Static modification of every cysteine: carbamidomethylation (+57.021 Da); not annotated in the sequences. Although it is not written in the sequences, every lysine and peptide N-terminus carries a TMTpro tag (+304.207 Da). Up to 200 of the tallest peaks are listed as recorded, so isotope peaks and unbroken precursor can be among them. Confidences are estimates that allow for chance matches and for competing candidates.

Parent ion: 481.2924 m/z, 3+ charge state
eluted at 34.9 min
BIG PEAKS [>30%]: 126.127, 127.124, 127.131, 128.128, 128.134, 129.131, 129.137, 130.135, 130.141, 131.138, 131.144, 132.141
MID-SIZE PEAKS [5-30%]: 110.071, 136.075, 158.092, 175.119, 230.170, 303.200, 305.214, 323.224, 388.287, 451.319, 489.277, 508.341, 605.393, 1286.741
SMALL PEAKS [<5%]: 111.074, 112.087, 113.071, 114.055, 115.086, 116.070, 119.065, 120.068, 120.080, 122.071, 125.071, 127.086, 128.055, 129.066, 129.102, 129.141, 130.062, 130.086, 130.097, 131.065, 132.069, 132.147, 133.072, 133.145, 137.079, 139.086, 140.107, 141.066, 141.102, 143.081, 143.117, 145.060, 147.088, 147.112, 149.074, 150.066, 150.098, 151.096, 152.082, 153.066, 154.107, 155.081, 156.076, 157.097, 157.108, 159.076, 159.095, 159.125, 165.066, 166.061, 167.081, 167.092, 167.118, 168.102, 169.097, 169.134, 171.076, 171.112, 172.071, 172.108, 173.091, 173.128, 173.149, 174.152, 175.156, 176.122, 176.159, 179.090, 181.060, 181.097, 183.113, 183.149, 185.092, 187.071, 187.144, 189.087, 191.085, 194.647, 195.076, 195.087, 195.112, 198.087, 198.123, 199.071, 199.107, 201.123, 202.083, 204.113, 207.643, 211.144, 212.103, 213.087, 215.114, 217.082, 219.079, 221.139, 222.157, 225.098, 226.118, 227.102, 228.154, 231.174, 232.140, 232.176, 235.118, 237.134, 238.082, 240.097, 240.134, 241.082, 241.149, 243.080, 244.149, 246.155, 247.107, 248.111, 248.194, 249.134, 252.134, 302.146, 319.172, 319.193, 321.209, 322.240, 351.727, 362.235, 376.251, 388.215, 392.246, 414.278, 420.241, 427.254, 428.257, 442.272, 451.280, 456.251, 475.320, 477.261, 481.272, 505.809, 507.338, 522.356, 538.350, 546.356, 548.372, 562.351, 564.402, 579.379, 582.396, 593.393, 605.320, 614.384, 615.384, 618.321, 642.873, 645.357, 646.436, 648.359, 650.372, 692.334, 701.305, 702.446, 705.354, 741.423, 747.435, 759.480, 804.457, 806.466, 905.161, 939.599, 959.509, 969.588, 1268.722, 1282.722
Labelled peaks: y1 +R = 175.119, y2 +G = 232.140, y3 +S = 319.172, y5 +GL = 489.277, y6 +E = 618.321, y7 +S = 705.354, b4++ = 505.809, b5++ +L = 562.351, y1-H2O = 157.108, y1-NH3 = 158.092, y2-NH3 = 215.114, y3-NH3 = 302.146, immonium R-NH3 = 112.087, intact tag = 305.214, reporter = 126.127, reporter = 127.124, reporter = 127.131, reporter = 128.128, reporter = 128.134, reporter = 129.131, reporter = 129.137, reporter = 129.141, reporter = 130.135, reporter = 130.141, reporter = 131.138, reporter = 131.144, reporter = 132.141, reporter = 132.147, reporter = 133.145, y1-NH3 isotope = 159.095, y1 isotope = 176.122
Candidates:
1. KSEGLSGR, 99%
Chemical formula: C49[13C]14H110N14[15N]4O19 | Monoisotopic mass: 1440.8546 Da | Error: +0.6 ppm | Intensity explained: 73% | Bonds covered: 7 of 7 | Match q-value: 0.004 | Protein: Pachytene checkpoint protein 2 homolog (Trip13, Q3UA06) | Protein positions: 379-386 | Observed mass: 1440.855 Da

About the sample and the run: The sample under study is from Mus musculus. Protein cleavage by trypsin. MS/MS acquired on Orbitrap Fusion Lumos.